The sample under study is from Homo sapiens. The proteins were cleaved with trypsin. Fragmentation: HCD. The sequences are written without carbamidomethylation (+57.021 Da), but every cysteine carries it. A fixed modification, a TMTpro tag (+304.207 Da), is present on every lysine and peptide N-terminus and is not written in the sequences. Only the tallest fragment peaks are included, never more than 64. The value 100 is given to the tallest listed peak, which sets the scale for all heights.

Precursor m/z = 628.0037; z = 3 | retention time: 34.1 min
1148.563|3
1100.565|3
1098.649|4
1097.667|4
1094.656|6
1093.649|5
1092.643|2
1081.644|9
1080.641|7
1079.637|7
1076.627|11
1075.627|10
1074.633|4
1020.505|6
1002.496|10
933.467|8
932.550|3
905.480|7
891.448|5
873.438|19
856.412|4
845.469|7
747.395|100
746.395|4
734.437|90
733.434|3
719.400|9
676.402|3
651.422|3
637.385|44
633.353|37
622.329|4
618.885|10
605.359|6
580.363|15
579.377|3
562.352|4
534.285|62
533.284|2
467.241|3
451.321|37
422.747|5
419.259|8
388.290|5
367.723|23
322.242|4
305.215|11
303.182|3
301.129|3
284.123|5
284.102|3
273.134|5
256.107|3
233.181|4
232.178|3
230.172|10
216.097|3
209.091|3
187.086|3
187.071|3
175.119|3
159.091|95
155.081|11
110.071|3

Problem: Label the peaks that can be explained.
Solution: y1 at 451.32; y2 at 580.36; y3 at 637.39; y4 at 734.44; y4 2+ at 367.72; b1 at 419.26; b2 at 534.29; b3 at 633.35; b4 at 747.40; b6 at 1020.51; b7 at 1148.56; y2-H2O at 562.35; y5-NH3 at 845.47; y5-H2O 2+ at 422.75; b6-H2O at 1002.50; a3 at 605.36; a4 at 719.40; p-NH3 3+ at 622.33; internal-PG at 155.08; internal-GE at 187.07; internal-SQ at 216.10; internal-NW-CO at 273.13; internal-PGE at 284.12; internal-NW at 301.13; W immonium at 159.09; intact tag at 305.22

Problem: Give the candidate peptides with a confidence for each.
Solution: NDVNWSQPGEK 99%